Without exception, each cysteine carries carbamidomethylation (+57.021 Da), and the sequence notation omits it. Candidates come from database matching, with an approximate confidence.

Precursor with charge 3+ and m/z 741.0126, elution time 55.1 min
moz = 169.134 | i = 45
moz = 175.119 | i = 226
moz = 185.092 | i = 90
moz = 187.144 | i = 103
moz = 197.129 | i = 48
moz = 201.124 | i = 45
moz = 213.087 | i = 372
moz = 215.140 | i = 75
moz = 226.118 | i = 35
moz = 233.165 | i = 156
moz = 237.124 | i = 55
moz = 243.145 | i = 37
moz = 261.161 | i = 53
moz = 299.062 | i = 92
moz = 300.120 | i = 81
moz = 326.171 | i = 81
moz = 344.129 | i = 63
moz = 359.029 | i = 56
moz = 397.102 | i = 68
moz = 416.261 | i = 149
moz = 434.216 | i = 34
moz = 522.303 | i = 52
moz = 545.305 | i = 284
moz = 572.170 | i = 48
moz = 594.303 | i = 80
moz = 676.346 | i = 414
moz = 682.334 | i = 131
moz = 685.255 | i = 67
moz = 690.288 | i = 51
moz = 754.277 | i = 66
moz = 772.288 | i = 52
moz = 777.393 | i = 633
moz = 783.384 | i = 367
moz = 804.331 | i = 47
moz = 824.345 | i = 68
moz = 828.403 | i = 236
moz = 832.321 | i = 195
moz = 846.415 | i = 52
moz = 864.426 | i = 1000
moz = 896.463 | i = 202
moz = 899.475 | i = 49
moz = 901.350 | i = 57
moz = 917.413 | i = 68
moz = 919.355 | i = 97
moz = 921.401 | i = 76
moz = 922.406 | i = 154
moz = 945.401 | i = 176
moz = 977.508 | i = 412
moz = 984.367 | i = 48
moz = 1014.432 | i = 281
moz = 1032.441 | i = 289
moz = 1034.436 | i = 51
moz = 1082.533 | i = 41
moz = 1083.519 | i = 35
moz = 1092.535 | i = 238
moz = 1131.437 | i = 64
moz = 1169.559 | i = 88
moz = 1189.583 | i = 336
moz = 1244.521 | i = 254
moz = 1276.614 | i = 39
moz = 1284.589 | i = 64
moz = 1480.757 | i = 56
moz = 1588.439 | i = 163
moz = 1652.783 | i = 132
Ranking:
1. IFCCHGGLSPDLSTMEQIR	firm, 99%
Theoretical neutral mass: 2220.0126 Da
Bonds covered: 12 of 18
Order taken from the database: I1-F2, C3-G7, Q17-I18
Assignments: 175.119 is y1, 416.261 is y3, 545.305 is y4, 676.346 is y5, 777.393 is y6, 864.426 is y7, 977.508 is y8, 1092.535 is y9, 1189.583 is y10, 1276.614 is y11, 261.161 is b2, 832.321 is b7, 945.401 is b8, 1032.441 is b9, 1244.521 is b11, 846.415 is y7-18, 243.145 is b2-18, 1014.432 is b9-18, 233.165 is a2, 804.331 is a7, 917.413 is a8, 185.092 is internal SP, 201.124 is internal LS, 213.087 is internal PD, 300.120 is internal SPD, 326.171 is internal PDL
Probable second peptide in the scan: LTINKPGTLDSGEITCFVTR, 3+, precursor 741.39. Ions: 215.140 is b2, 522.303 is y4, 682.334 is y5, 783.384 is y6, 896.463 is y7, 1082.533 is y9, 1169.559 is y10, 1284.589 is y11

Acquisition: Sample organism: Schistosoma mansoni. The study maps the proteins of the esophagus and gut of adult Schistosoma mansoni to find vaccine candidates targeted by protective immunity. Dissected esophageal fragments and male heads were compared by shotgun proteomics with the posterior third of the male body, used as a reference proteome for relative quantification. Recorded for this sample: material: esophageal fragment; time: adult, 45 days after mouse infection. Proteolysis: trypsin.